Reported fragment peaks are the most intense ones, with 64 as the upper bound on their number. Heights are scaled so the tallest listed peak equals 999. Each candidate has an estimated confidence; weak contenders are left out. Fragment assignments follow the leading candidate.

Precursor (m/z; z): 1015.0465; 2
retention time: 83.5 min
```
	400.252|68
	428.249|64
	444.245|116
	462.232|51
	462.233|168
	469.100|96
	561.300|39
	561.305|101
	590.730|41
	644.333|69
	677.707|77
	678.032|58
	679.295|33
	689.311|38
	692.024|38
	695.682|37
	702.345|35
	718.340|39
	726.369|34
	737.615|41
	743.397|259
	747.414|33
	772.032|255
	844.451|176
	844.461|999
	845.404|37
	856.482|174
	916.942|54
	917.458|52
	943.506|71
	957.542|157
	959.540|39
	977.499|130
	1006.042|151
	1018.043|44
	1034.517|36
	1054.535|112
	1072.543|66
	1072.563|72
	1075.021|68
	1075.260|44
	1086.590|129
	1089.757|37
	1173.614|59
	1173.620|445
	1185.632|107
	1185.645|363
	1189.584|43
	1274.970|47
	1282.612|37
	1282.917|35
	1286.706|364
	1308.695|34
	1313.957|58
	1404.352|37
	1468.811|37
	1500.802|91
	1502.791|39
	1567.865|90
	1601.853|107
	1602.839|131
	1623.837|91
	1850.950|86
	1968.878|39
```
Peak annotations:
mz,ion
462.233,y3 +WEK
561.305,y4 +V
747.414,y6 +SV
844.461,y7 +P
957.542,y8 +L
1086.590,y9 +E
1173.614,y10 +S
1286.706,y11 +L
1500.802,y13 +DV
1601.853,y14 +T
428.249,b4
644.333,b6 +TD
743.397,b7 +V
856.482,b8 +L
943.506,b9 +S
1072.543,b10 +E
1185.632,b11 +L
1468.811,b14 +PSV
1567.865,b15 +V
726.369,b7-NH3
1054.535,b10-H2O
1006.042,prec-H2O++
Shortlist:
1. ISNITDVLSELPSVVWEK (secure)
Monoisotopic mass: 2028.0779 Da
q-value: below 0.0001
Protein match: FeS assembly protein SufD (CPM_0642, A0A1N5TRT7)
Position in protein: 92-109
Protein's organism: Cuniculiplasma divulgatum
Observed mass: 2028.078 Da
Order not fixed by the main ion series: I1-I4, S13-V14, W16-K18

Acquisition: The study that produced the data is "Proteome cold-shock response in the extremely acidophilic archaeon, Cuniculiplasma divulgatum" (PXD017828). This sample is of Cuniculiplasma divulgatum origin. Sample details: strain: S5 (JCM 30642T); material: cells; medium: modified DSMZ medium 88. The digest was prepared with trypsin.